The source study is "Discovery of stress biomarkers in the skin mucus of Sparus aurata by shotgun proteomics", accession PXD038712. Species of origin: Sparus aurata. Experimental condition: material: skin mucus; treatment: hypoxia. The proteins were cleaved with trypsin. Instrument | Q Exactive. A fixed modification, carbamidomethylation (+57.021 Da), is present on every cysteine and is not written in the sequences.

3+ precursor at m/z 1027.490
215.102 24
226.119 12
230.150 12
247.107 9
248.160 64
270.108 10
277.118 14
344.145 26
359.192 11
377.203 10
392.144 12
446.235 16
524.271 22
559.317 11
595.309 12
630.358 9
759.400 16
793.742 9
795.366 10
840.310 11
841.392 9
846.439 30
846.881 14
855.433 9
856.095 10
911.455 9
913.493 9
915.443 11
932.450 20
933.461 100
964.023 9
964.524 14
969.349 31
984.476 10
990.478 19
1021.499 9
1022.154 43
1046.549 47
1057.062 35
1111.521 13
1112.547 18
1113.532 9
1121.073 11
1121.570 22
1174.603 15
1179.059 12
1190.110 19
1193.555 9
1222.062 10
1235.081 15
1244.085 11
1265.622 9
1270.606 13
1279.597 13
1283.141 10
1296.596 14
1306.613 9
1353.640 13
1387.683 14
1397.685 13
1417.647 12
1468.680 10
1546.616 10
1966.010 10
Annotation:
mz,ion
248.160,y2 +TK
377.203,y3 +E
524.271,y4 +F
595.309,y5 +A
1121.073,y20 2+
840.310,b9
969.349,b10 +E
1111.521,b22 2+
230.150,y2-H2O
359.192,y3-H2O
270.108,b3-H2O
1235.081,b24-NH3 2+
1270.606,b25-NH3 2+
1021.499,parent-H2O 3+
1121.570,y20 2+ isotope
Plausible peptides:
1. [Acetyl]-ASSGGDGEHEWTAAVRPLLSASYTAFETK, probability 0.90
Modified residues: acetylation on the N-terminus; Calculated mass: 3079.4523 Da; Share of listed intensity explained: 25%; Cleavages seen: 7 of 28; Protein match: Ubiquitin protein ligase E3 component n-recognin 4 (UBR4, A0A671TLH6); Residues: 2-30
Probably mixed in: VDEFPLCGHMVSDEYEQLSSEALEAAR, 3+, precursor 1028.13. Ions: b2 215.102, b3 344.145, y4 446.235, y5 559.317, y6 630.358, y7 759.400, y9 933.461, y10 1046.549, y11 1174.603